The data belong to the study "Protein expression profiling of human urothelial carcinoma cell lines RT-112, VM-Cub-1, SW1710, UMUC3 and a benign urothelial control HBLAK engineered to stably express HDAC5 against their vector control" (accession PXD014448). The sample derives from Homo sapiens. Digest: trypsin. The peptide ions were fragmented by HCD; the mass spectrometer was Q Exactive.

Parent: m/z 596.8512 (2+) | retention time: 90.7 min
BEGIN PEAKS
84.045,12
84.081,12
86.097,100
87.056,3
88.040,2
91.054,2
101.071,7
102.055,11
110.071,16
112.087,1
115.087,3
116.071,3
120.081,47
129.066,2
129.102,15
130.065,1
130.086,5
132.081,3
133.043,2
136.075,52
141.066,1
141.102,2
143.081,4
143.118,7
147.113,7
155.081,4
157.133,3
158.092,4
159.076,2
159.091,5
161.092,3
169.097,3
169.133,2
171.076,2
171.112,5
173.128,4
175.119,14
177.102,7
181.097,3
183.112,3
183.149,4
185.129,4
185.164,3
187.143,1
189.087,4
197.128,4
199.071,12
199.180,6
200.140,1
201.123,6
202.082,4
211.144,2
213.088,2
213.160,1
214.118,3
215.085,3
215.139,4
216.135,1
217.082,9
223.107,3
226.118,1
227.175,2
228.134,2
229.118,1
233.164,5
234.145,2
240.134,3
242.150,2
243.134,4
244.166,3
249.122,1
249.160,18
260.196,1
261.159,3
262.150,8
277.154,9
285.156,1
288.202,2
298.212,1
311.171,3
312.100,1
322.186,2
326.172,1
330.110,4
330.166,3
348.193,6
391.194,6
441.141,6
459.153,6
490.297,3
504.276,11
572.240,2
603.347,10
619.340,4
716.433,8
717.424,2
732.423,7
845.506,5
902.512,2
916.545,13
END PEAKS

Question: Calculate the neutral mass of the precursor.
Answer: 1191.688 Da, the result of (m/z minus 1.00728) times 2.

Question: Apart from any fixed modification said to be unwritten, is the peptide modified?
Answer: No, none to report.

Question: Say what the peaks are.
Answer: Imm-L/I 86.10; Imm-Y 136.08; a2 249.16; y1 175.12; y8 916.55; Imm-E-H2O 84.05; Imm-E 102.06; b2 277.15; y6 732.42; b3 348.19; y7 845.51; y5 619.34; y1-NH3 158.09; y4 490.30; Imm-R-NH3 112.09; int. LAL 298.21

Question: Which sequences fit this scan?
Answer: YLALLETLTR
Match confidence: near certain, 99%
Other contenders: nothing close

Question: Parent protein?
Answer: Solute carrier family 12 member 9 (SLC12A9, Q9BXP2), residues 886 to 895.

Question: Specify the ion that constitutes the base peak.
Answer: The ion at m/z 86.097 is Imm-L/I, corresponding to the immonium ion of leucine or isoleucine.

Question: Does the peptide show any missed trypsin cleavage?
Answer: There are none.